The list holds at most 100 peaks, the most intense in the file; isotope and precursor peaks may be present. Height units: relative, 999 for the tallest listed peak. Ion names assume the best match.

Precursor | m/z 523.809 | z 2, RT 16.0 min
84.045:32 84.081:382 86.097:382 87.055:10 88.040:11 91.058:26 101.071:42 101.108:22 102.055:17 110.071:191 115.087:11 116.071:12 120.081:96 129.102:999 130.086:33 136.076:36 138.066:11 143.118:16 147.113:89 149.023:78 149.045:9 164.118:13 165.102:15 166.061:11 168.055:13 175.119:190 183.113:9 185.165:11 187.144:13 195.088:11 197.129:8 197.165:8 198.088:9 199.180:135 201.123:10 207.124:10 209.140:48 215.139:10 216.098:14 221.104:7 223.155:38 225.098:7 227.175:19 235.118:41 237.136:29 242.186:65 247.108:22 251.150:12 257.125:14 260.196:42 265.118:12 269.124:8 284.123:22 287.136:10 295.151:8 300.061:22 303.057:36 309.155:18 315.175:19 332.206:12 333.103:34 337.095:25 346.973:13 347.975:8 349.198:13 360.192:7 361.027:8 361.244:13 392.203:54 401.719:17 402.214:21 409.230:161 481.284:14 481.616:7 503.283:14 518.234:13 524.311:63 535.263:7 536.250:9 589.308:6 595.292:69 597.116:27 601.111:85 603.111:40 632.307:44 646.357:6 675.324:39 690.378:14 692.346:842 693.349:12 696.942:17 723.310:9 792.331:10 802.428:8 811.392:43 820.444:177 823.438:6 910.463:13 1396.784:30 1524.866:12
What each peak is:
84.045: imm. E-H2O
84.081: imm. K-NH3
86.097: imm. L/I
101.108: imm. K
102.055: imm. E
110.071: imm. H
175.119: y1
199.180: a2
207.124: PH-CO internal
227.175: b2
235.118: PH internal
242.186: LK internal
284.123: PGE internal
295.151: y2-NH3
392.203: y3-NH3
401.719: y7-H2O++
402.214: y7-NH3++
409.230: y3
518.234: PGEPH internal
595.292: y5
675.324: y6-NH3
692.346: y6
693.349: y6 M+1
802.428: y7-H2O
820.444: y7
Peptide: LLKPGEPHR (99%)
Molecular formula: C47H79N15O12 | Monoisotopic mass: 1045.6033 Da | Matched intensity: 53% | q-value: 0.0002 | Source protein: Putative membrane associated progesterone receptor (G4V9R2) | Protein positions: 157-165 | Organism: Schistosoma mansoni | Precursor neutral mass: 1045.603 Da | Stretches of unproven order: G5-E6, P7-H8

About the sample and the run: Origin (species): Schistosoma mansoni. Proteins were digested with trypsin.